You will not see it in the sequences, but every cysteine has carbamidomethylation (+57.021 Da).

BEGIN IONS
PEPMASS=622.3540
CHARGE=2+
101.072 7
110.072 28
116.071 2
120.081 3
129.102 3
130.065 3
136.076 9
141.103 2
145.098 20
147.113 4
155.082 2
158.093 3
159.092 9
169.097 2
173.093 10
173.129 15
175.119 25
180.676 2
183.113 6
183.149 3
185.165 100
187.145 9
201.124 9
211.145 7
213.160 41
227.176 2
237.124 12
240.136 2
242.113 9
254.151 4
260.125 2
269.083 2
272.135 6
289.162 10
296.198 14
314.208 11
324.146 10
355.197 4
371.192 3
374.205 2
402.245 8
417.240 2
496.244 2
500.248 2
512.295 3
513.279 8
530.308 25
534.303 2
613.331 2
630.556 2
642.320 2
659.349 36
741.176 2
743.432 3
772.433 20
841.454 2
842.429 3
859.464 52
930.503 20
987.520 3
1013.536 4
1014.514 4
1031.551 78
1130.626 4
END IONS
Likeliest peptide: LVTASLEQLNR - 0.99
Mods: none
Calculated monoisotopic mass: 1242.6932 Da
Bond coverage: 10 of 10
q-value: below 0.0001
Source protein: Small ribosomal subunit protein uS8m (mrps8, Q7SHF3)
Location: 104-114
Taxon: Neurospora crassa
Order not fixed by the main ion series: none
Fragment annotation:
ion	m/z
a2	185.165
y9	1031.551
y7	859.464
b2	213.160
y5	659.349
y1	175.119
y4	530.308
y8	930.503
int TA-CO	145.098
y6	772.433
int VT-CO	173.129
b3-H2O	296.198
b3	314.208
int TA	173.093
y2	289.162
int VT	201.124
int TAS-H2O	242.113
y3	402.245
y4-NH3	513.279
imm. Q	101.072
int VT-H2O	183.113
y2-NH3	272.135
y9-NH3	1014.514
y9-H2O	1013.536
y10	1130.626
y1-NH3	158.093
y4-H2O	512.295
int LEQ	371.192
int TAS	260.125
int TA-H2O	155.082
y5-NH3	642.320
y7-H2O	841.454

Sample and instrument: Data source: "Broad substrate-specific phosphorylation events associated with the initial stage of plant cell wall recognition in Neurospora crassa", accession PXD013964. The sample comes from Neurospora crassa. The sample: strain: FGSC 2489; genotype: wild type; medium: Vogel's salts, pre-grown on 2% sucrose; treatment: cellobiose; dose: 0.5%; time: 2 minute. The protease here was trypsin. The instrument in this experiment was Q Exactive.